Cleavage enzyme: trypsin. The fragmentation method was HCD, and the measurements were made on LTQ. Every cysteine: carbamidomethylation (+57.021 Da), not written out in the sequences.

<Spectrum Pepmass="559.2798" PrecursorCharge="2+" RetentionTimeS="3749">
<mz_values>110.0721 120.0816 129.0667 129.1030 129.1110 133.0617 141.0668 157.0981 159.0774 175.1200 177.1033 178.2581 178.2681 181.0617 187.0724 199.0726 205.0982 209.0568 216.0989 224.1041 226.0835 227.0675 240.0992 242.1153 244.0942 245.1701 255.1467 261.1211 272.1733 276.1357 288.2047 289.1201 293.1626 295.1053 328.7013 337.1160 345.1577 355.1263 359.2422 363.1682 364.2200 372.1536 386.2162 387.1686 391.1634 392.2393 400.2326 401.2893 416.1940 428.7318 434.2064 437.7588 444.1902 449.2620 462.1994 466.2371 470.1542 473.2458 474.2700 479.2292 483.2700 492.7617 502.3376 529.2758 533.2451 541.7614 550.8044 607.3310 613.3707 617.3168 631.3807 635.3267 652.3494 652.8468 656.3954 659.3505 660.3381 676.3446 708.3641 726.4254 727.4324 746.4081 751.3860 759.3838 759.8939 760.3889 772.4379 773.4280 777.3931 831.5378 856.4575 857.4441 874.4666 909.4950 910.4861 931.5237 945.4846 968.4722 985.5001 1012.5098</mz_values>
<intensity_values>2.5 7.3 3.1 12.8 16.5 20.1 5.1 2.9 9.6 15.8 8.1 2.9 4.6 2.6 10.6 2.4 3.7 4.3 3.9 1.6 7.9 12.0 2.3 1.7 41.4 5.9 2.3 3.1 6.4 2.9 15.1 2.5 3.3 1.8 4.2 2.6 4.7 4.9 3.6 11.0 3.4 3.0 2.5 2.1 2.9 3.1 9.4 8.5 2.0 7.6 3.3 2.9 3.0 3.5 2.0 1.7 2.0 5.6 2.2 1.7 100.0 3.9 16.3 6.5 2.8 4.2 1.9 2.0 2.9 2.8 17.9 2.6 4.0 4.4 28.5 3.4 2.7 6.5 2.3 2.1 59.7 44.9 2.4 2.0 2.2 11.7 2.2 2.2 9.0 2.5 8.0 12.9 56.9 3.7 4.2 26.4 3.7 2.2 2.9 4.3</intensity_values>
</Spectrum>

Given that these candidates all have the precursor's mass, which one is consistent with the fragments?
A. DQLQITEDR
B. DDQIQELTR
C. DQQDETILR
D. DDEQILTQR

Candidate C: DQQDETILR.

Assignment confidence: secure, 99%
Assigned peaks: 175.12 -> y1, 216.10 -> a2, 226.08 -> b2-H2O, 227.07 -> b2-NH3, 244.09 -> b2, 288.20 -> y2, 355.13 -> b3-NH3, 372.15 -> b3, 401.29 -> y3, 428.73 -> y7-H2O²⁺, 470.15 -> b4-NH3, 492.76 -> y8-H2O²⁺, 502.34 -> y4, 613.37 -> y5-H2O, 631.38 -> y5, 746.41 -> y6, 856.46 -> y7-H2O, 857.44 -> y7-NH3, 874.47 -> y7, 985.50 -> y8-NH3